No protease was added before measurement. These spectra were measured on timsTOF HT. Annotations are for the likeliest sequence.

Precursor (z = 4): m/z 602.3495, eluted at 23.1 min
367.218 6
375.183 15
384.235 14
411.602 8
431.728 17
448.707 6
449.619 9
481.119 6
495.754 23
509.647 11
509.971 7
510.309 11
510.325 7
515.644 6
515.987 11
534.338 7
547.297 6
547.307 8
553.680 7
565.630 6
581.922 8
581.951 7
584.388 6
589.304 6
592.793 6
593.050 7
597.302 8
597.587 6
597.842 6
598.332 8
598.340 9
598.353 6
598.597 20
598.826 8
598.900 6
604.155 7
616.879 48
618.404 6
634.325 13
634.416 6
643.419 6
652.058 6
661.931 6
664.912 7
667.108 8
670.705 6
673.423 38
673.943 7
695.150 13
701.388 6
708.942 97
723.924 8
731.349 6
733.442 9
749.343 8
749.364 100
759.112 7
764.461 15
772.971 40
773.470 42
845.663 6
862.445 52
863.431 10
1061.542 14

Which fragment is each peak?
- y4, 534.338
- y6 +AQ, 733.442
- y6(2+), 367.218
- y11(2+), 616.879
- y12(2+) +L, 673.423
- y13(2+) +A, 708.942
- y14(2+) +Q, 772.971
- y14(3+), 515.644
- b3 +RNL, 384.235
- b4 +Y, 547.297
- b5 +S, 634.325
- b6 +D, 749.364
- b6(2+), 375.183
- b7 +L, 862.445
- b7(2+), 431.728
- b8(2+) +Q, 495.754
- b9 +A, 1061.542
- y12-NH3(2+), 664.912
- y14-NH3(2+), 764.461
- b6-H2O, 731.349
- precursor-H2O(4+), 597.842
- y14(2+) 13C, 773.470

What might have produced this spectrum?
RNLYSDLQALGSKVKAQKKKM
Match confidence: confident, 99%

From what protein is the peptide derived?
All-trans-retinol 13,14-reductase (Retsat, Q64FW2), residues 589 to 609.

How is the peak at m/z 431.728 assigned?
m/z 431.728 represents b7(2+), namely the first 7 residues (RNLYSDL), charge 2+.

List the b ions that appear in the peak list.
b3, b4, b5, b6, b7, b8 and b9.